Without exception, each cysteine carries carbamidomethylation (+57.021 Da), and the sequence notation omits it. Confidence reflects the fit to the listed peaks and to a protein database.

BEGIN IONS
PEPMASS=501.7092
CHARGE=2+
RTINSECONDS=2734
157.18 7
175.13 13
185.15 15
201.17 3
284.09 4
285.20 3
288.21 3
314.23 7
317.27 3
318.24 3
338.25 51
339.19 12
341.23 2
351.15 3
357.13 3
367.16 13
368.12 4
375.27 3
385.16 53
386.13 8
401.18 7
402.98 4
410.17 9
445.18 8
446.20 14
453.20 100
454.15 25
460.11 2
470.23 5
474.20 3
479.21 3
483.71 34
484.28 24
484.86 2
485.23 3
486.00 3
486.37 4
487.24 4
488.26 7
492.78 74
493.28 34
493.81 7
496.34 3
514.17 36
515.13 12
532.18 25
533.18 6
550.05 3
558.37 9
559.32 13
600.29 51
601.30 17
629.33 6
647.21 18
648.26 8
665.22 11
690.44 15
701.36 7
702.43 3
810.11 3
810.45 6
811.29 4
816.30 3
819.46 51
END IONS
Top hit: EGDTFDYR
Conf.: confident
Alternatives: none
Modified residues: none
Molecular formula: C43H59N11O17
Explained intensity: 54%
Bond coverage: 6 of 7
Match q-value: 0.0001
From protein: 4-hydroxy-3-methylbut-2-en-1-yl diphosphate synthase (ferredoxin), chloroplastic (AB1Y20_000361, A0AB34K8B9)
Position in protein: 394-401
Neutral mass: 1001.404 Da
Residues whose order the peaks leave open: E1-G2
Identified fragments:
175.13 y1
338.25 y2
453.20 y3
600.29 y4
701.36 y5
351.15 y5^2
816.30 y6
665.22 b6
157.18 y1-H2O
284.09 b3-H2O
385.16 b4-H2O
532.18 b5-H2O
647.21 b6-H2O
492.78 precursor-H2O^2
386.13 b4-H2O+i
454.15 y3+i
533.18 b5-H2O+i
601.30 y4+i
648.26 b6-H2O+i
702.43 y5+i

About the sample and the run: Derived from Prymnesium parvum. Sample details: strain: 12B1; material: lyophilized cell pellet; extract: tryptic peptides (urea/SDS lysate). Peptides were produced with trypsin as the protease. Mass spectrometer: Orbitrap Fusion. Fragmentation method: CID. MS2 resolution: low (0.5 m/z tolerance).